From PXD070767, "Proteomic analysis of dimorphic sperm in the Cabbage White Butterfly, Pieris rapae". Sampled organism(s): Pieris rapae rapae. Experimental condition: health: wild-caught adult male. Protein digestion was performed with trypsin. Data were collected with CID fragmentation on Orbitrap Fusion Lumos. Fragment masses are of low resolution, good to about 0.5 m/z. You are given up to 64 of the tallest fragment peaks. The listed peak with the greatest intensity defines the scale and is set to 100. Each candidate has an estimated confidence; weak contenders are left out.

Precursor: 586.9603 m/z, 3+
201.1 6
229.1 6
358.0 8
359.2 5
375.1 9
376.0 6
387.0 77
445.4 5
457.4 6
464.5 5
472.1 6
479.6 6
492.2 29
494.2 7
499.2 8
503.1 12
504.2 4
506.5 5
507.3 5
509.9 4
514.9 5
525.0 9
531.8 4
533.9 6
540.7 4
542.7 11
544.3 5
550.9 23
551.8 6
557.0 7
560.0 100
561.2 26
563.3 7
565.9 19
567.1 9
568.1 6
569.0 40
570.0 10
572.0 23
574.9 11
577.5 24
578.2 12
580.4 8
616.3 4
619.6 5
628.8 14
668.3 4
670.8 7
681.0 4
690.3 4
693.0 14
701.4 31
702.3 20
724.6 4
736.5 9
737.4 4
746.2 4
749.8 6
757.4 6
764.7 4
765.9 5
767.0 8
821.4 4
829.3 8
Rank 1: DLEPDAC[+57.0215]TQLLQSIR (confidence 0.50); DLEPDAC[+57.0215]TQLIQSIR (confidence 0.50)
Annotated peaks (first sequence):
ion	m/z
b2	229.1
b3	358.0
y3	375.1
y4	503.1
y4 M+1	504.2
y9-H2O 2+	550.9
y9 2+	560.0
b10 2+	572.0
y5	616.3
b11 2+	628.8
b12 2+ or y12-NH3 2+	693.0
y12 2+	701.4
b13 2+	736.5
y13 2+	765.9